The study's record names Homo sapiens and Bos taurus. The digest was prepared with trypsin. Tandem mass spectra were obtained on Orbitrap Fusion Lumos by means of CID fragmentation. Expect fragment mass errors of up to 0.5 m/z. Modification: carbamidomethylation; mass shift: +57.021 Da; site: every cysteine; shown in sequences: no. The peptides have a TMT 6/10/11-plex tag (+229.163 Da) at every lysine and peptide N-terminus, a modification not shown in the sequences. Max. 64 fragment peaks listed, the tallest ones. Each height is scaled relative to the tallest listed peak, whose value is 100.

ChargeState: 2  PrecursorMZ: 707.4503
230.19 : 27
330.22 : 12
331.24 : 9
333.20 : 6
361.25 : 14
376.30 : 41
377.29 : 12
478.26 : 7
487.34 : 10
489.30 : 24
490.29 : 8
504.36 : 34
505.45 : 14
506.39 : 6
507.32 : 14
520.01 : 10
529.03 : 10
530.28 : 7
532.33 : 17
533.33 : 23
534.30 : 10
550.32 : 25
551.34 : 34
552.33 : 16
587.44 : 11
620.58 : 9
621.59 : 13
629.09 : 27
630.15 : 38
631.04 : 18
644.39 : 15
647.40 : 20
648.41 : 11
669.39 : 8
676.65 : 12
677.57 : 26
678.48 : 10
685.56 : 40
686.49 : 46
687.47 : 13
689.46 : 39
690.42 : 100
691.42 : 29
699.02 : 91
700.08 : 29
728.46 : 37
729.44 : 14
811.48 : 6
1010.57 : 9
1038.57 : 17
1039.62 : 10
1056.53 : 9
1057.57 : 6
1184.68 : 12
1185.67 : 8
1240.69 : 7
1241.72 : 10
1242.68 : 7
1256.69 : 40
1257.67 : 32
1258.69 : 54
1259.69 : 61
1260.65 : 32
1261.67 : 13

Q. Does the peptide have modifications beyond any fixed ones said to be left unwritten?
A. No, none.

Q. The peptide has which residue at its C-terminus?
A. Lysine [K].

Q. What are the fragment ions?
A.
* 376.30 = y1 +K
* 532.33 = y3 +GV
* 728.46 = y5 +PV
* 478.26 = y7²⁺ +AR
* 686.49 = b4
* 1038.57 = b8
* 520.01 = b8²⁺
* 669.39 = b4-NH3
* 377.29 = y1+i
* 687.47 = b4+i
* 729.44 = y5+i
* 1039.62 = b8+i

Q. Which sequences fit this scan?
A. TQARPVGVK (prob. 0.99)

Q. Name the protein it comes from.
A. Activator of 90 kDa heat shock protein ATPase homolog 1 (AHSA1, O95433, Homo sapiens), residues 195 to 203 (shared; other genes: 1).